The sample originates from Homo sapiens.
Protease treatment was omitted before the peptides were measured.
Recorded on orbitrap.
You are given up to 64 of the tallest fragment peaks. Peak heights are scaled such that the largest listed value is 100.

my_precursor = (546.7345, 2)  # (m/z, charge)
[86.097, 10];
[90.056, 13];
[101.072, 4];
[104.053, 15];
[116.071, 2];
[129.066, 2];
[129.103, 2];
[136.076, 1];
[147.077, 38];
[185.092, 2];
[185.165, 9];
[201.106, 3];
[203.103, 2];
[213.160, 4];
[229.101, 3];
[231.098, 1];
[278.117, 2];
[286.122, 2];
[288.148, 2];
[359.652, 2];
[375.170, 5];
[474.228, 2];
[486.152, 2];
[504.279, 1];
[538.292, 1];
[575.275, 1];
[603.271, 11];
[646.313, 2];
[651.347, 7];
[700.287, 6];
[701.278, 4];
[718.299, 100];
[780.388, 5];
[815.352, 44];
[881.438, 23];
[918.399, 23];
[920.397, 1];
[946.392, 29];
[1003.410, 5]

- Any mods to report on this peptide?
  No.

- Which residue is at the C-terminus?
  A = alanine.

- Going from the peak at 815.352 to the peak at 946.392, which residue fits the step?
  The residue mass of methionine (M) is 131.040, which matches the gap of 131.040.

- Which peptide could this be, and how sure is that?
  RMWEDPMGA (confidence 99%)

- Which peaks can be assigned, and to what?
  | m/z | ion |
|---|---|
| 90.056 | y1 +A |
| 147.077 | y2 +G |
| 278.117 | y3 +M |
| 375.170 | y4 +P |
| 288.148 | b2 +RM |
| 474.228 | b3 +W |
| 603.271 | b4 +E |
| 718.299 | b5 +D |
| 359.652 | b5^2 |
| 815.352 | b6 +P |
| 946.392 | b7 +M |
| 1003.410 | b8 +G |
| 129.066 | y2-H2O |
| 700.287 | b5-H2O |
| 701.278 | b5-NH3 |
| 575.275 | a4 |
| 918.399 | a7 |
| 201.106 | internal PM-CO |
| 229.101 | internal PM |
| 286.122 | internal PMG |
| 104.053 | imm M |

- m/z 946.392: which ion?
  Peak at m/z 946.392, assigned b7: the first 7 residues (RMWEDPM), charge 1+.

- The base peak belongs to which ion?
  You are looking at b5 at m/z 718.299, which corresponds to the first 5 residues (RMWED), charge 1+.

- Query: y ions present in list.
  y1, y2, y3 and y4.

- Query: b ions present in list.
  b2, b3, b4, b5, b6, b7 and b8.